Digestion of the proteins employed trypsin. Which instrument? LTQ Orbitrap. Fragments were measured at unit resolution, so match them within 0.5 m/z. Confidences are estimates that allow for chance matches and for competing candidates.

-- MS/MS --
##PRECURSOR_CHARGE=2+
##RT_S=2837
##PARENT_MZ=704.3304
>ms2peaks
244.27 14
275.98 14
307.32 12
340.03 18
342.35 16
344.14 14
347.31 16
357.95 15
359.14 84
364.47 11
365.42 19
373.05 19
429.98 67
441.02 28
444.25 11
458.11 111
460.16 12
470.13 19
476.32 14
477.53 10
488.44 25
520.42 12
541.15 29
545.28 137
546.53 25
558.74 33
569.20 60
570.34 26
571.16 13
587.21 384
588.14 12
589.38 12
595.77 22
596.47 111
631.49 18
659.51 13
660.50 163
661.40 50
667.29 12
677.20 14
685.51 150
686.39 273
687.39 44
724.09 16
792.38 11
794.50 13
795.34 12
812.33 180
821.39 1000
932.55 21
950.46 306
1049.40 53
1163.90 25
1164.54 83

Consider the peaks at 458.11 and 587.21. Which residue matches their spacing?
Difference 129.10, in line with glutamate (E) (residue mass 129.04).

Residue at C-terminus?
The residue is lysine (K).

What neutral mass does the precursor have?
That works out to 1406.646 Da: (m/z − 1.00728) × 2.

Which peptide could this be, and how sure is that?
DQDVEPGAPSMGAK[Label:13C(6)]
P(correct): 99%

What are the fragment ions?
| m/z | ion |
|---|---|
| 359.14 | b3 |
| 441.02 | b4-NH3 |
| 458.11 | b4 |
| 569.20 | b5-H2O |
| 570.34 | b5-H2O M+1 |
| 587.21 | b5 |
| 588.14 | b5 M+1 |
| 596.47 | y6 |
| 812.33 | b8 |
| 821.39 | y9 |
| 932.55 | y10-H2O |
| 950.46 | y10 |
| 1049.40 | y11 |
| 1164.54 | y12 |